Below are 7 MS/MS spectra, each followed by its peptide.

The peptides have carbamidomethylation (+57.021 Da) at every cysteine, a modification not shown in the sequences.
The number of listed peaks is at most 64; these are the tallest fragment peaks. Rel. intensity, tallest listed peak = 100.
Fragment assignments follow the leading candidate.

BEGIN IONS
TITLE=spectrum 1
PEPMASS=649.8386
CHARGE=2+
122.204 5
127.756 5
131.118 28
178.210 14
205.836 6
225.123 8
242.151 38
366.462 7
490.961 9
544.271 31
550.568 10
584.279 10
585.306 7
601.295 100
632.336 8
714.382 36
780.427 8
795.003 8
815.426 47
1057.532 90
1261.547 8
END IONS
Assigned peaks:
| m/z | ion |
|---|---|
| 544.271 | y5 |
| 601.295 | y6 +G |
| 714.382 | y7 +I |
| 815.426 | y8 +T |
| 1057.532 | y10 +NQ |
| 242.151 | b2 +LQ |
| 585.306 | b5 +NQT |
| 225.123 | b2-NH3 |
Matches:
- LQNQTIGPNGEK 0.90
Modifications: none
Elemental formula: C54H91N17O20
Precursor mass error: +0.0 ppm
Precursor neutral mass: 1297.663 Da

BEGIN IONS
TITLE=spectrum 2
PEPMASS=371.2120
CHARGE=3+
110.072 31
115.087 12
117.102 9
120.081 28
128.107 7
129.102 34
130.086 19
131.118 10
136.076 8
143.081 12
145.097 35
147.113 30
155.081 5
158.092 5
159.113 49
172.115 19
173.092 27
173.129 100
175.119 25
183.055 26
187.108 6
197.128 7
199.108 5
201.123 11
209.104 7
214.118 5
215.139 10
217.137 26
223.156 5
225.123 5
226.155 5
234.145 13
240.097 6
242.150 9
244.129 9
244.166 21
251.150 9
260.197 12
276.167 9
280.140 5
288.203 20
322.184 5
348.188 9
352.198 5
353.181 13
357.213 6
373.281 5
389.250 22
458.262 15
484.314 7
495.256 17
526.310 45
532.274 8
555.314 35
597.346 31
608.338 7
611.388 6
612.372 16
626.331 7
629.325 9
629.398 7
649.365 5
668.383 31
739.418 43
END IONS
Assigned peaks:
| m/z | ion |
|---|---|
| 175.119 | y1 +R |
| 276.167 | y2 +T |
| 389.250 | y3 +L |
| 526.310 | y4 +H |
| 597.346 | y5 +A |
| 668.383 | y6 +A |
| 739.418 | y7 +A |
| 201.123 | b2 +SL |
| 158.092 | y1-NH3 |
| 173.129 | a2 |
| 214.118 | internal AAA |
| 244.129 | internal TAA |
| 280.140 | internal AAH |
| 322.184 | internal AHL |
| 352.198 | internal HLT |
| 357.213 | internal LTAA |
| 110.072 | immonium H |
Matches:
- SLTAAAAHLTR 0.99
Modifications: none
Elemental formula: C47H82N16O15
Precursor mass error: -0.3 ppm
Precursor neutral mass: 1110.614 Da

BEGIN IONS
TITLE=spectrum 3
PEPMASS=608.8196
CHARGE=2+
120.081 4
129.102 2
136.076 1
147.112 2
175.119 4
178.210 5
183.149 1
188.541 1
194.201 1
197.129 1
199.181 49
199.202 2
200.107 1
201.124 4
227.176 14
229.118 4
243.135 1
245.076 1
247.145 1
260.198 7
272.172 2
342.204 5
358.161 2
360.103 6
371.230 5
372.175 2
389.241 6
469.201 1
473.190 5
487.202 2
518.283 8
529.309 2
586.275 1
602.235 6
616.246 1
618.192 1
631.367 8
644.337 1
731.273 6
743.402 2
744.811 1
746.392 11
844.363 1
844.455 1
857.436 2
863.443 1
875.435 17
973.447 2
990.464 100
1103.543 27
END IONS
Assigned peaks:
| m/z | ion |
|---|---|
| 147.112 | y1 +K |
| 260.198 | y2 +L |
| 389.241 | y3 +E |
| 518.283 | y4 +E |
| 631.367 | y5 +I |
| 746.392 | y6 +D |
| 875.435 | y7 +E |
| 990.464 | y8 +D |
| 1103.543 | y9 +L |
| 227.176 | b2 +LL |
| 342.204 | b3 +D |
| 586.275 | b5 +ED |
| 129.102 | y1-H2O |
| 371.230 | y3-H2O |
| 857.436 | y7-H2O |
| 973.447 | y8-NH3 |
| 199.181 | a2 |
| 201.124 | internal LD-CO |
| 229.118 | internal LD |
| 243.135 | internal IE |
| 245.076 | internal DE |
| 358.161 | internal LDE |
| 360.103 | internal DED |
| 372.175 | internal IEE |
| 473.190 | internal LDED |
| 487.202 | internal EDIE |
Matches:
- LLDEDIEELK 0.99
Modifications: none
Elemental formula: C53H89N11O21
Precursor mass error: +1.0 ppm
Precursor neutral mass: 1215.625 Da

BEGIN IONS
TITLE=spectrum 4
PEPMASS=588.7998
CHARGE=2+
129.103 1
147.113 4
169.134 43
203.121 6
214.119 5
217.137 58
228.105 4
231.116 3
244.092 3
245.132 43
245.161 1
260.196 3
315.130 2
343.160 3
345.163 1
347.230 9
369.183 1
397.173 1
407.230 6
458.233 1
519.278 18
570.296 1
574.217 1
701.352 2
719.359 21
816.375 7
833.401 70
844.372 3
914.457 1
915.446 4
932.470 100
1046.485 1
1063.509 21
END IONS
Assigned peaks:
| m/z | ion |
|---|---|
| 147.113 | y1 +K |
| 260.196 | y2 +L |
| 347.230 | y3 +S |
| 519.278 | y5 +GD |
| 719.359 | y7 +EA |
| 833.401 | y8 +N |
| 932.470 | y9 +V |
| 1063.509 | y10 +M |
| 245.132 | b2 +LM |
| 129.103 | y1-H2O |
| 701.352 | y7-H2O |
| 816.375 | y8-NH3 |
| 914.457 | y9-H2O |
| 915.446 | y9-NH3 |
| 1046.485 | y10-NH3 |
| 217.137 | a2 |
| 203.121 | internal MV-CO |
| 214.119 | internal VN |
| 231.116 | internal MV |
| 244.092 | internal NE |
| 315.130 | internal NEA |
| 343.160 | internal VNE |
Matches:
- LMVNEAGDSLK 0.99
Modifications: none
Elemental formula: C49H85N13O18S
Precursor mass error: -0.5 ppm
Precursor neutral mass: 1175.585 Da

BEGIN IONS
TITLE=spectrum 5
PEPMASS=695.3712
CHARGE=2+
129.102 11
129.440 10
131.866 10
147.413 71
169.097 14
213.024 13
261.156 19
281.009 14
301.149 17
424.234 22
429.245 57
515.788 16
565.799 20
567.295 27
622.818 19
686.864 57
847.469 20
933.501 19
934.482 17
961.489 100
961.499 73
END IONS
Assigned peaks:
| m/z | ion |
|---|---|
| 261.156 | y2 +NK |
| 429.245 | y4 +PA |
| 847.469 | b8 |
| 424.234 | b8^2+ |
| 961.499 | b9 +N |
| 129.102 | y1-H2O |
| 933.501 | y9-H2O |
| 934.482 | y9-NH3 |
| 686.864 | precursor-NH3^2+ |
| 169.097 | internal PA |
Matches:
- RPGQGTLHNPANK 0.90
Modifications: none
Elemental formula: C58H96N22O18
Precursor mass error: +0.4 ppm
Protein match: Branchpoint-bridging protein (LOC113493152, A0A7E5VET6)
Precursor neutral mass: 1388.728 Da

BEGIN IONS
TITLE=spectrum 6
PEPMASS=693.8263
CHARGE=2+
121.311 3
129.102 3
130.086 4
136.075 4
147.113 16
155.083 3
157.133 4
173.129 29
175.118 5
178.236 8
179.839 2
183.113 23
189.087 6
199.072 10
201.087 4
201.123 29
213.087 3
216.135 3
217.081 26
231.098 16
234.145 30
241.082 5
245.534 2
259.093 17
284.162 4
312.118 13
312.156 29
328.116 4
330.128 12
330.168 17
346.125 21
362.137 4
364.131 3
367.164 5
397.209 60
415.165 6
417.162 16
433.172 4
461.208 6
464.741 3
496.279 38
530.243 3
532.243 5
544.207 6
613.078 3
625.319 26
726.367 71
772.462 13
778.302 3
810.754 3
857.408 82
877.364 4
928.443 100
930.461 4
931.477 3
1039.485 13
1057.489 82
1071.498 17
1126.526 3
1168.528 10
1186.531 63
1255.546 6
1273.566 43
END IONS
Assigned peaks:
| m/z | ion |
|---|---|
| 147.113 | y1 +K |
| 234.145 | y2 +S |
| 397.209 | y3 +Y |
| 496.279 | y4 +V |
| 625.319 | y5 +E |
| 726.367 | y6 +T |
| 857.408 | y7 +M |
| 928.443 | y8 +A |
| 1057.489 | y9 +E |
| 1186.531 | y10 +E |
| 1273.566 | y11 +S |
| 201.123 | b2 +LS |
| 330.168 | b3 +E |
| 530.243 | b5 +EA |
| 129.102 | y1-H2O |
| 130.086 | y1-NH3 |
| 216.135 | y2-H2O |
| 1039.485 | y9-H2O |
| 1168.528 | y10-H2O |
| 1255.546 | y11-H2O |
| 183.113 | b2-H2O |
| 312.156 | b3-H2O |
| 173.129 | a2 |
| 189.087 | internal SE-CO |
| 199.072 | internal SE-H2O |
| 201.087 | internal EA |
| 213.087 | internal TE-H2O |
| 217.081 | internal SE |
| 231.098 | internal TE |
| 241.082 | internal EE-H2O |
| 259.093 | internal EE |
| 312.118 | internal EEA-H2O |
| 328.116 | internal SEE-H2O |
| 330.128 | internal EEA |
| 346.125 | internal SEE |
| 362.137 | internal MTE |
| 417.162 | internal SEEA |
| 433.172 | internal EAMT |
| 461.208 | internal MTEV |
| 136.075 | immonium Y |
Matches:
- LSEEAMTEVYSK 0.99
Modifications: none
Elemental formula: C59H95N13O23S
Precursor mass error: -0.3 ppm
Protein match: Probable ATP-dependent RNA helicase spindle-E (LOC113498636, A0A7E5W1P0)
Precursor neutral mass: 1385.638 Da

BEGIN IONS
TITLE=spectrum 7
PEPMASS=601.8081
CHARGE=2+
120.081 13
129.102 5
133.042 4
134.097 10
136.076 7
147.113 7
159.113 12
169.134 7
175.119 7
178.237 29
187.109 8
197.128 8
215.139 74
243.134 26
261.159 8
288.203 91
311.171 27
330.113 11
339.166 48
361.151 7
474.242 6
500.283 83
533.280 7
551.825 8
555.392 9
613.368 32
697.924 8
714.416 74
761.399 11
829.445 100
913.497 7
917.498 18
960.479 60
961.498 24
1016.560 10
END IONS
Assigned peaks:
| m/z | ion |
|---|---|
| 175.119 | y1 +R |
| 288.203 | y2 +L |
| 500.283 | y4 +PD |
| 613.368 | y5 +L |
| 714.416 | y6 +T |
| 829.445 | y7 +D |
| 960.479 | y8 +M |
| 243.134 | b2 +EL |
| 215.139 | a2 |
Matches:
- ELMDTLPDLR 0.99
Modifications: none
Elemental formula: C51H87N13O18S
Precursor mass error: +0.3 ppm
Precursor neutral mass: 1201.602 Da

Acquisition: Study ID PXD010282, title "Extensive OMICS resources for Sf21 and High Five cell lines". Organisms in this study: Spodoptera frugiperda and Trichoplusia ni. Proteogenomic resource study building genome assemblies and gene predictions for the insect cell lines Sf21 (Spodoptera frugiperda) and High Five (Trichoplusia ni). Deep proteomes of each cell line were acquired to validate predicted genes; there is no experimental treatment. Protease used: trypsin. The peak lists were processed by MaxQuant, which moves fragments of known charge to their 1+ m/z.